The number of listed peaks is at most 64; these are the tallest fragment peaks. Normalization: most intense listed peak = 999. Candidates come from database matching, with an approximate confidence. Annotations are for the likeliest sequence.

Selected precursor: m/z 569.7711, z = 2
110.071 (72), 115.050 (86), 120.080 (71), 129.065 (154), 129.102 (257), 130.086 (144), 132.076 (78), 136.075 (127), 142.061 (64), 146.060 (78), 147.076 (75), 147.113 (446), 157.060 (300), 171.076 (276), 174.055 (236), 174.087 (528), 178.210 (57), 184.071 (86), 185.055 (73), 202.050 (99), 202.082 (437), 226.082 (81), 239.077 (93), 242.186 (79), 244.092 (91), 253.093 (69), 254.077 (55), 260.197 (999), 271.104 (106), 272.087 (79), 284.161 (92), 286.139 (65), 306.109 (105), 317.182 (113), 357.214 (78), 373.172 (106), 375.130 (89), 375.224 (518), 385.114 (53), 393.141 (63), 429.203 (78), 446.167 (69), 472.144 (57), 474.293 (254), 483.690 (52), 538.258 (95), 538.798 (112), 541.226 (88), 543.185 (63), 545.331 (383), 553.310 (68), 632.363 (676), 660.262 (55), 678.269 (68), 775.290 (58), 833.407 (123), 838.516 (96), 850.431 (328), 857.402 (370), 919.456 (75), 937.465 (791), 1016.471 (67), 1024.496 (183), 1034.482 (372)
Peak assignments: y2 at 260.197; y8 at 937.465; y6 at 632.363; a2 at 174.087; y3 at 375.224; y1 at 147.113; b2 at 202.082; y5 at 545.331; y7 at 850.431; y1-H2O at 129.102; y4 at 474.293; y9 at 1024.496; y1-NH3 at 130.086; y7-NH3 at 833.407; int(SAVD) at 373.172; b3-H2O at 271.104; int(SW(diox)) at 306.109; int(SSW(diox)-H2O) at 375.130; b2-H2O at 184.071; b3-NH3 at 272.087; y2-H2O at 242.186; y3-H2O at 357.214; y8-H2O at 919.456; b2-NH3 at 185.055; int(AVD) at 286.139; int(SSW(diox)) at 393.141
Peptide call: NSSW(diox)SAVDLK 0.90
Mods: dioxidation on W4
Elemental formula: C48H75N13O19
Monoisotopic mass: 1137.5302 Da
Intensity explained: 63%
From protein: 4Fe-4S ferredoxin, iron-sulfur binding domain protein (Fjoh_1635, A5FJF2)
Protein positions: 158-167
Protein's organism: Flavobacterium johnsoniae
Precursor neutral mass: 1137.528 Da
Order taken from the database: none

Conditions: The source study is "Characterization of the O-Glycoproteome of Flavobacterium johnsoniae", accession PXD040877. This sample is of Flavobacterium johnsoniae UW101 origin. The sample: strain: UW101; extract: SDS-PAGE gel bands, trypsin digest. The peptides result from digestion with trypsin. MS used: Orbitrap Fusion Lumos.